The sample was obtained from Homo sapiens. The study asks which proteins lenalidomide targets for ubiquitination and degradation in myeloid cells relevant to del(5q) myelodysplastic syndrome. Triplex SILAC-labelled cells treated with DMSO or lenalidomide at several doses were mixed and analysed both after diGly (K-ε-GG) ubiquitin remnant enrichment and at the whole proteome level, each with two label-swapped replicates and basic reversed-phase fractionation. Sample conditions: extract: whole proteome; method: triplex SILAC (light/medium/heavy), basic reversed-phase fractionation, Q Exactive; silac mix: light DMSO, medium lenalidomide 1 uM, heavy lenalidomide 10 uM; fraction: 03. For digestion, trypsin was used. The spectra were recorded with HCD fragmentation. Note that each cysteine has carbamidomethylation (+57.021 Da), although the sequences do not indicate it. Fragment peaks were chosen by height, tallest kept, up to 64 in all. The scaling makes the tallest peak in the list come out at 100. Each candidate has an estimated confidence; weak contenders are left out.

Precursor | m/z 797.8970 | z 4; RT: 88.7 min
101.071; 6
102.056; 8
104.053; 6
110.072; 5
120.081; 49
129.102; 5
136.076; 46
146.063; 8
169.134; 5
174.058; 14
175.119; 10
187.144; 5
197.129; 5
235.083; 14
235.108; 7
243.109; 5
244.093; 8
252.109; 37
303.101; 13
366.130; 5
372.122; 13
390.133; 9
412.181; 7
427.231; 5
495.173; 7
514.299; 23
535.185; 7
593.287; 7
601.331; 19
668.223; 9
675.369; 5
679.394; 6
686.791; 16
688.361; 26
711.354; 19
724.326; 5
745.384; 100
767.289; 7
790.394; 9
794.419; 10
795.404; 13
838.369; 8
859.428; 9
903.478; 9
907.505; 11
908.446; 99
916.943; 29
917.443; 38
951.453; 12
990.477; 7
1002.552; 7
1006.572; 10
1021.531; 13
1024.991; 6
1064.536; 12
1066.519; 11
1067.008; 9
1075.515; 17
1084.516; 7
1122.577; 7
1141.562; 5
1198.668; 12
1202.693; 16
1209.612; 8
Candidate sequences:
#1 NHPMLMNLLKDNPAQDFSTLYGSSPLER, probability 99%
Modified residues: none
Elemental formula: C139H218N38O44S2
Calculated monoisotopic mass: 3187.5431 Da
Intensity explained: 73%
Bond coverage: 19 of 27
Organism: Homo sapiens
Residues whose order the peaks leave open: N1-H2, P3-L5, K10-N12, P13-A14, P25-E27
Fragment matches: 175.12 is y1, 514.30 is y4, 601.33 is y5, 688.36 is y6, 745.38 is y7, 908.45 is y8, 1021.53 is y9, 1122.58 is y10, 1209.61 is y11, 252.11 is b2, 593.29 is b5, 724.33 is b6, 838.37 is b7, 951.45 is b8, 1064.54 is b9, 711.35 is b12²⁺, 795.40 is b14²⁺, 859.43 is b15²⁺, 916.94 is b16²⁺, 990.48 is b17²⁺, 1084.52 is b19²⁺, 235.08 is b2-NH3, 1024.99 is b18-H2O²⁺, 1075.52 is b19-H2O²⁺, 235.11 is int. FS, 244.09 is int. QD, 412.18 is int. PAQD, 101.07 is imm(Q), 102.06 is imm(E), 104.05 is imm(M), 110.07 is imm(H), 120.08 is imm(F), 136.08 is imm(Y), 917.44 is b16²⁺ iso1